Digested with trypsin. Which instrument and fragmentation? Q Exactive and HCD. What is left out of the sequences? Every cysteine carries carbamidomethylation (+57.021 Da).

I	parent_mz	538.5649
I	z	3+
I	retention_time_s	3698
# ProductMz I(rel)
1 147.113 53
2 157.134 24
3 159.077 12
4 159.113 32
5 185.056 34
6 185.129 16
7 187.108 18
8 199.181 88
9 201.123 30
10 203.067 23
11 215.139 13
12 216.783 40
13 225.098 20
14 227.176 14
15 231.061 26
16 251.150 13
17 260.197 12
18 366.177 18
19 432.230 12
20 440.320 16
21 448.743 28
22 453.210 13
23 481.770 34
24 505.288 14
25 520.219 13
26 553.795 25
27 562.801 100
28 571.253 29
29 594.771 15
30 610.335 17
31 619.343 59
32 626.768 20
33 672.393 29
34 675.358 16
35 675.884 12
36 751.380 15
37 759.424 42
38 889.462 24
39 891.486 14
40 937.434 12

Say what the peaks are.
147.11 = y1, 260.20 = y2, 937.43 = y7, 571.25 = y9++, 231.06 = b2, 626.77 = y10-H2O++, 203.07 = a2

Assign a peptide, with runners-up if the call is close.
#1 DDLEGM[+15.9949]DFHDYLK - 99%